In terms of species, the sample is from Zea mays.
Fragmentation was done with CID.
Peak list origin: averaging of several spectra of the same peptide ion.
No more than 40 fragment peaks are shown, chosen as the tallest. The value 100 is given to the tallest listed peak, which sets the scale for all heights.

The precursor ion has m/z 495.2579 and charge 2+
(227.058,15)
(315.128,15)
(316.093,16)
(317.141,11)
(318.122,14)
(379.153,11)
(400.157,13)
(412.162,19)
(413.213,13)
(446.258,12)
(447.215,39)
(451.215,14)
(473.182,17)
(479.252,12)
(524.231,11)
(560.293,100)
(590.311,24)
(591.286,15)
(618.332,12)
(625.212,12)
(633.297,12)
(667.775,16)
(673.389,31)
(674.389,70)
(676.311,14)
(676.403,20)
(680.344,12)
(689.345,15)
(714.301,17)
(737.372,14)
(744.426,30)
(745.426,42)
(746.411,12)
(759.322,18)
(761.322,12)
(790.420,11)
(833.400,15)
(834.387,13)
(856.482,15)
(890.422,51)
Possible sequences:
* VGC(+57.02)IIGEGGK 99%
Modified residues: carbamidomethylation on C3
Theoretical neutral mass: 988.5012 Da
Intensity explained: 25%
Bonds covered: 4 of 9
Fragment ions: [(447.215, "y5"), (560.293, "y6"), (833.400, "y8"), (890.422, "y9")]